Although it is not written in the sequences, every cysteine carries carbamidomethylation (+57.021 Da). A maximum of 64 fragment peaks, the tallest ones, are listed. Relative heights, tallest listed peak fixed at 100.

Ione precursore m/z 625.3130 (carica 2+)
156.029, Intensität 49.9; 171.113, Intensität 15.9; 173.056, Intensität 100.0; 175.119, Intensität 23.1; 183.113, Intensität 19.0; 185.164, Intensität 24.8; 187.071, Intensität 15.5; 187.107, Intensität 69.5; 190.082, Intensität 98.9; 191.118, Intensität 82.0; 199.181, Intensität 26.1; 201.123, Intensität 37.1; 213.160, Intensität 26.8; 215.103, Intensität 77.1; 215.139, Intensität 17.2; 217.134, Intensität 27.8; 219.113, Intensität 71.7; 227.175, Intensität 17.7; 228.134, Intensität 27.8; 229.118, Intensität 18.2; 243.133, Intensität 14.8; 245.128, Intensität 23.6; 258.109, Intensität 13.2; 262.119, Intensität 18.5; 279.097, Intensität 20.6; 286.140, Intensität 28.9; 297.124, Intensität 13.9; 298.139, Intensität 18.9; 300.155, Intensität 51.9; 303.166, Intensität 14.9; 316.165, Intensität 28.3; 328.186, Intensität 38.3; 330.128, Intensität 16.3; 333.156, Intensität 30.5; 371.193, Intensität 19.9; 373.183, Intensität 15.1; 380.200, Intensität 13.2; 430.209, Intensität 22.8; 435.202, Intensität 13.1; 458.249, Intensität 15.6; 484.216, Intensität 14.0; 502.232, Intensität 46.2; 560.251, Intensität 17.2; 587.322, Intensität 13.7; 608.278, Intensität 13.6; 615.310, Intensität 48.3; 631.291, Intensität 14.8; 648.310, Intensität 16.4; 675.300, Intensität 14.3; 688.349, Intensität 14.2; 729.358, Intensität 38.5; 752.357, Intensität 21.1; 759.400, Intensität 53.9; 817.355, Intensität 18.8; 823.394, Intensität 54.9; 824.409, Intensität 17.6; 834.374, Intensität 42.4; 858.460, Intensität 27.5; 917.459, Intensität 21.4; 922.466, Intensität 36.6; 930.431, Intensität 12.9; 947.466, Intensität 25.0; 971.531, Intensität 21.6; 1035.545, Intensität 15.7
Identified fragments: 190.082 y2+ +NG | 303.166 y3+ +L | 917.459 y9+ | 219.113 b2+ +AF | 333.156 b3+ +N | 430.209 b4+ +P | 648.310 b6+ +FA | 834.374 b8+ +GE | 947.466 b9+ +L | 173.056 y2-NH3+ | 286.140 y3-NH3+ | 560.251 b5-NH3+ | 631.291 b6-NH3+ | 817.355 b8-NH3+ | 930.431 b9-NH3+ | 191.118 a2+ | 258.109 int(AGE) | 300.155 int(GEL) | 316.165 int(PFA) | 371.193 int(AGEL) | 373.183 int(PFAG) | 502.232 int(PFAGE) | 615.310 int(PFAGEL)
Sequence: AFNPFAGELLNG
How sure: secure
Modified residues: none
Formula: C58H84N14O17
Calculated monoisotopic mass: 1248.6139 Da
Mass error: -2.0 ppm
Matched intensity: 44%
Backbone bonds with an ion: 7 of 11
Source protein: Uncharacterized protein aq_2135 (aq_2135, O67893)
Position in protein: 200-211
Protein's organism: Aquifex aeolicus
Precursor neutral mass: 1248.611 Da
Residues the ladder does not order: A1-F2, F5-A6, G7-E8, N11-G12

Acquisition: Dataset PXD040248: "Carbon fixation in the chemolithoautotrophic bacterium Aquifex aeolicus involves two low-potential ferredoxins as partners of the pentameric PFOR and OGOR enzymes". Sample source (organism): Aquifex aeolicus. Sample conditions: strain: VF5; material: cells; medium: SME mineral medium with H2/CO2 and thiosulfate; time: late exponential phase; extract: soluble fraction. The digesting enzyme was trypsin. The spectra come from Q Exactive, and fragmentation was by HCD.